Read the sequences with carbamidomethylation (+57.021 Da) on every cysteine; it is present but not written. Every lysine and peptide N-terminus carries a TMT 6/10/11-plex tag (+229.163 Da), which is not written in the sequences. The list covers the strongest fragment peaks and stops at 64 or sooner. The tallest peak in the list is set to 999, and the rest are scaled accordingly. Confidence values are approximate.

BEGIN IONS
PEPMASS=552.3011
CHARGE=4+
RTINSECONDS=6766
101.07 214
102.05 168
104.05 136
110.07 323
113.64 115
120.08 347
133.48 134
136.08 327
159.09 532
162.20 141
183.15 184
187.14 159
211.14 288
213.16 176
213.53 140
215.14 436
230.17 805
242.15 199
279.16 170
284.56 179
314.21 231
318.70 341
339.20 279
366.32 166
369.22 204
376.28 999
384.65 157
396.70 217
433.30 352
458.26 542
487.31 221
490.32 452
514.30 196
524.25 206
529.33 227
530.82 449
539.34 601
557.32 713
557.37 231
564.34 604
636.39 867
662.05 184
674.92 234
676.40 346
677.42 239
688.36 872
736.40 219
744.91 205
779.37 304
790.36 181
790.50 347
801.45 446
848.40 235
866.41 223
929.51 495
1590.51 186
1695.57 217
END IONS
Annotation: y(1) +K (376.28) | y(2) +Y (539.34) | y(3) +P (636.39) | y(3)^2 (318.70) | y(4)^2 +T (369.22) | b(2) +NN (458.26) | b(3) +V (557.32) | b(4) +M (688.36) | b(5) +L (801.45) | b(6) +Q (929.51) | a(3) (529.33) | internal LQP (339.20) | Imm-Q (101.07) | Imm-M (104.05) | Imm-Y (136.08) | cleaved tag (230.17)
Interpretation: NNVMLQPLQSDTPYK
Match confidence: strong, 90%
Next best: none close
Elemental formula: C92[13C]8H162N22[15N]2O29S
Calculated mass: 2205.1869 Da
Share of listed intensity explained: 44%
Cleavages seen: 9 of 14
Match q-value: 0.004
From protein: Collagen type XII alpha 1 chain (COL12A1, A0ABI7XGY5)
Location: 2077-2091
Species: Felis catus
Observed mass: 2205.175 Da
Residues the ladder does not order: N1-N2, P7-D11

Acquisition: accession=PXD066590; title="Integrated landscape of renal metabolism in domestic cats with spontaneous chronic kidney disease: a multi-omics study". Source organism: Felis catus. Recorded for this sample: material: kidney medulla. Digestion of the proteins employed trypsin. The instrument was Orbitrap Fusion Lumos.